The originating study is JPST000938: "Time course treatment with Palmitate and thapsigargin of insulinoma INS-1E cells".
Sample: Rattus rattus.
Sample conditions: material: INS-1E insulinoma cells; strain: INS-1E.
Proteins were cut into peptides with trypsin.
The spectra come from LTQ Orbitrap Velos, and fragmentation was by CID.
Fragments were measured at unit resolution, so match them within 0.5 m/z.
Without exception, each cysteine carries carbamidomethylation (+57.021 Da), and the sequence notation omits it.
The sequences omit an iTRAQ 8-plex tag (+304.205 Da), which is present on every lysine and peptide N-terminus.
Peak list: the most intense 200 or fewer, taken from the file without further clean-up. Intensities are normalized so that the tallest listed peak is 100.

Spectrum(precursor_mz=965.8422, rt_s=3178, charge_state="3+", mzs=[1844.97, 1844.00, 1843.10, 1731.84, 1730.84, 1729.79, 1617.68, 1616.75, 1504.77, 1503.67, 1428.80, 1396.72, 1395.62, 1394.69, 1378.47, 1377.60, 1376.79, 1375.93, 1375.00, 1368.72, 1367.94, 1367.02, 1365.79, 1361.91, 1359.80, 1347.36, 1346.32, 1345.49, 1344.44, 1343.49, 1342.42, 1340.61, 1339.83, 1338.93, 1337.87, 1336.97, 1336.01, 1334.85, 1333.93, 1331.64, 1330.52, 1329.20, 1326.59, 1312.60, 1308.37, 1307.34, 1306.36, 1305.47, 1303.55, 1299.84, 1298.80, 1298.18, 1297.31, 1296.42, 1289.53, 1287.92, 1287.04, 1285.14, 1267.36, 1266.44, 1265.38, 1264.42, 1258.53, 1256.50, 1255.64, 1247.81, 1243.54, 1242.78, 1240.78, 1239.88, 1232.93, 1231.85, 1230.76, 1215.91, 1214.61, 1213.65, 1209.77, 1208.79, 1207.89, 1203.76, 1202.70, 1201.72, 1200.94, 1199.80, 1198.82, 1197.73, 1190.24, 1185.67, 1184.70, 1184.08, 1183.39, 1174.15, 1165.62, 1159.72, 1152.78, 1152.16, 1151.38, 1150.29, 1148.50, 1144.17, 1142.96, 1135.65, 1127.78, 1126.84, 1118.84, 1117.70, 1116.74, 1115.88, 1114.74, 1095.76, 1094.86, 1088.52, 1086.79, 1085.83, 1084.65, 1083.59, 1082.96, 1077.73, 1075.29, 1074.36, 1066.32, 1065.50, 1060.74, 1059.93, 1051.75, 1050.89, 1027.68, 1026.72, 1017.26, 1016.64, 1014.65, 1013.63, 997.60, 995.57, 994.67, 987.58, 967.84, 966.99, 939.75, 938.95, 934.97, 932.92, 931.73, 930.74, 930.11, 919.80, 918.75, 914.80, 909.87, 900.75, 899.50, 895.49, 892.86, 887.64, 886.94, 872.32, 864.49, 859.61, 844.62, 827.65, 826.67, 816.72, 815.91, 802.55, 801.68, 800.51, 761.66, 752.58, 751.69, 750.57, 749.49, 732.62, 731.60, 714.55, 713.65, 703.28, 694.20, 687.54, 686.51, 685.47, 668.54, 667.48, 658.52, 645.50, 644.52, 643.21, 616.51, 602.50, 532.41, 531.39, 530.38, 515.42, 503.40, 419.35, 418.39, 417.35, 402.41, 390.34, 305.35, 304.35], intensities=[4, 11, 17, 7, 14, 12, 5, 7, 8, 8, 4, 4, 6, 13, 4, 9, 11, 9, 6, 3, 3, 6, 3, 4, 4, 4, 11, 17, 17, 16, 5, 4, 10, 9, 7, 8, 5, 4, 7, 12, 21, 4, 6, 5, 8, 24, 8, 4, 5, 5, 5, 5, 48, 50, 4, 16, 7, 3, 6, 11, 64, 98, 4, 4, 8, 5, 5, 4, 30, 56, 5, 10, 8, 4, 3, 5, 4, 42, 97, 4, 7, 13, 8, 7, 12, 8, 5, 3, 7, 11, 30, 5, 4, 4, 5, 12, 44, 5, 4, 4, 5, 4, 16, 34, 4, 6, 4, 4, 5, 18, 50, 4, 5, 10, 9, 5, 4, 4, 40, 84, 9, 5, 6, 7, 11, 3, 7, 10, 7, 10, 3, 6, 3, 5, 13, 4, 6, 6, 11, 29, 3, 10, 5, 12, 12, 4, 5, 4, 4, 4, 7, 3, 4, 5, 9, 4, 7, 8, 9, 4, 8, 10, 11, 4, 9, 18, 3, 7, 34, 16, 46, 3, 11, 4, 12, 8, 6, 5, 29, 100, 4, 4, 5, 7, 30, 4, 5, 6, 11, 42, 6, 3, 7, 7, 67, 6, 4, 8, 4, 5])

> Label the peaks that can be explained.
a1 = 390.34, b1 = 418.39, b1 iso1 = 419.35, a2 = 503.40, y4 = 515.42, b2 = 531.39, b2 iso1 = 532.41, y5 = 602.50, a3 = 616.51, b3 = 644.52, b3 iso1 = 645.50, b4 = 731.60, b4 iso1 = 732.62, y6 = 749.49, y6 iso1 = 750.57, b11^2 or y20^3 = 751.69, b12^2 = 815.91, b5 = 844.62, y7 = 864.49, b16^2 = 1016.64, y18^2 = 1026.72, b17^2 = 1074.36, y20^2 = 1126.84, y21^2 = 1183.39, b9 = 1230.76, y22^2 = 1239.88, y12 = 1394.69, y12 iso1 = 1395.62

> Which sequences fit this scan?
LLISLSQGNRDESTNVDM[Oxidation]SLVQR, probability 99%